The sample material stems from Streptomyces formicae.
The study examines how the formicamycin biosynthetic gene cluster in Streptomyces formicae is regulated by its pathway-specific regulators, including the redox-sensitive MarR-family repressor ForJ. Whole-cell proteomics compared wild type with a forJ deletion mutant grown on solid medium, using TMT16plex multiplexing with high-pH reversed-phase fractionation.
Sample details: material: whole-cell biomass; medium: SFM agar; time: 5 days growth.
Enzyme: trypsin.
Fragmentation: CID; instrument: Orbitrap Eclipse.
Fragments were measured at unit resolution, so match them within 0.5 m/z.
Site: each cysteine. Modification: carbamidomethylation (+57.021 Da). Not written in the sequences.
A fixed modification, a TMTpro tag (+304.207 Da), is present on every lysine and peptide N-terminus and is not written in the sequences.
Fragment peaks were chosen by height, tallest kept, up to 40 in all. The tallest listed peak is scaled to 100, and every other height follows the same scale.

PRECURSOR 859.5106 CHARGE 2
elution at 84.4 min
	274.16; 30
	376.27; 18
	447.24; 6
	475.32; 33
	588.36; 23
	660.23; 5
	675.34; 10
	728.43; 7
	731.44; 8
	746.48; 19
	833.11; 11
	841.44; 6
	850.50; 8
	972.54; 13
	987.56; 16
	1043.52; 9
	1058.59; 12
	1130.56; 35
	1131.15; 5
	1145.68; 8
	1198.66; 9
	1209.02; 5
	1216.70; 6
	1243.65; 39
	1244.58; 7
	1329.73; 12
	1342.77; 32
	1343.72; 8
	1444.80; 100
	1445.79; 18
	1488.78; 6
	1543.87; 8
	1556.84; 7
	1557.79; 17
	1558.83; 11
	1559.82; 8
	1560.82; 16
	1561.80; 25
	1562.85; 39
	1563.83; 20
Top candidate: AVISALQASAIDVR
Certainty: 0.99
PTMs: only the fixed ones; Elemental formula: C69[13C]7H133N19[15N]2O23; Matched intensity: 74%; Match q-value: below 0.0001; Stretches of unproven order: L6-Q7
Fragment assignments: [(274.16, "y2"), (660.23, "y6"), (731.44, "y7"), (972.54, "y9"), (1043.52, "y10"), (1130.56, "y11"), (1243.65, "y12"), (1342.77, "y13"), (376.27, "b1"), (475.32, "b2"), (588.36, "b3"), (675.34, "b4"), (746.48, "b5"), (987.56, "b7"), (1058.59, "b8"), (1145.68, "b9"), (1216.70, "b10"), (1329.73, "b11"), (1444.80, "b12"), (1543.87, "b13"), (728.43, "b5-H2O"), (1198.66, "b10-H2O"), (447.24, "a2"), (850.50, "p-H2O++"), (1244.58, "y12 M+1"), (1343.72, "y13 M+1"), (1445.79, "b12 M+1")]